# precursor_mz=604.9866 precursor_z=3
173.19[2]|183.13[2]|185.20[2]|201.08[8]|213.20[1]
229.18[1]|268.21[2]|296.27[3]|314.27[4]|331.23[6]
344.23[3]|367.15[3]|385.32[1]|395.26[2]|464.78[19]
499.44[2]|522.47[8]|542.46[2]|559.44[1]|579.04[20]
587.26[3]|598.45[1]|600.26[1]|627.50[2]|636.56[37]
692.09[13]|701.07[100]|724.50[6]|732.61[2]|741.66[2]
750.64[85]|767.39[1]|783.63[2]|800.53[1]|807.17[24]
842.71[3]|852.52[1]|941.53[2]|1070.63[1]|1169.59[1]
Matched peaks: 331.23 = y2 +RR | 464.78 = y9^2 | 522.47 = y10^2 +D | 579.04 = y11^2 +L | 636.56 = y12^2 +D | 701.07 = y13^2 +E | 750.64 = y14^2 +V | 807.17 = y15^2 +I | 842.71 = y16^2 +A | 201.08 = b2 +EA | 692.09 = y13-H2O^2 | 296.27 = b3-H2O | 173.19 = a2
Shortlist:
1) EAIVEDLDGAGALLDRR	99%
PTMs: none | Monoisotopic mass: 1811.9377 Da | Error: +0.1 ppm | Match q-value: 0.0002 | Observed mass: 1811.938 Da | Residues the ladder does not order: G9-D15

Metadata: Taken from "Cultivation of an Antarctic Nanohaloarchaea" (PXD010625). Conditions of this sample: run type: fraction series; organism: Candidatus Nanohaloarchaeum antarcticus with Halorubrum lacusprofundi (enrichment co-culture); material: cells (whole cell protein extract); extract: SDS-PAGE gel slice, in-gel trypsin digest; fraction: gel slice 95-175 kDa. The sample was digested using trypsin. The instrument in this experiment was Orbitrap Fusion Lumos. MS2 resolution: low (0.5 m/z tolerance).